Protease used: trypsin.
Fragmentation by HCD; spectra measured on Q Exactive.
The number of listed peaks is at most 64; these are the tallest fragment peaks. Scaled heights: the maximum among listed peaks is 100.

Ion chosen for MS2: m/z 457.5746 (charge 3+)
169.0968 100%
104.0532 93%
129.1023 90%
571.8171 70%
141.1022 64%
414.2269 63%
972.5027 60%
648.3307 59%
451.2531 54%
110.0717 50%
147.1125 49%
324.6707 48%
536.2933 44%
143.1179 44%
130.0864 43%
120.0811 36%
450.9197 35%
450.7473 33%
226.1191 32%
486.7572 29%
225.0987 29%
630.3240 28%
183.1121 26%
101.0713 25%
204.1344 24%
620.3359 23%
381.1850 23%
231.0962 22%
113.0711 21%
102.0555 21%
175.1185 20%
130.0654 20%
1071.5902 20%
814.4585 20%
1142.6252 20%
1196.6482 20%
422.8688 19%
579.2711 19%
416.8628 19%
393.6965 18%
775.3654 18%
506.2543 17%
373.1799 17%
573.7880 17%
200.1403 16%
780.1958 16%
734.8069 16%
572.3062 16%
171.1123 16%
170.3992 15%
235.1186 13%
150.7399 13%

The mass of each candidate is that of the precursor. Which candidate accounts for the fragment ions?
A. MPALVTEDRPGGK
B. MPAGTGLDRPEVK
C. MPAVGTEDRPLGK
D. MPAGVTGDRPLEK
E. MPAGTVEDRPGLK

C, MPAVGTEDRPLGK. Matched b and y ions: 7 for A, 6 for B, 9 for C, 6 for D and 6 for E.

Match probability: 0.99
What each peak is:
147.1125 → y(1)
204.1344 → y(2)
972.5027 → y(9)
486.7572 → y(9)^2
1071.5902 → y(10)
536.2933 → y(10)^2
1142.6252 → y(11)
571.8171 → y(11)^2
620.3359 → y(12)^2
129.1023 → y(1)-H2O
130.0864 → y(1)-NH3
102.0555 → imm. E
104.0532 → imm. M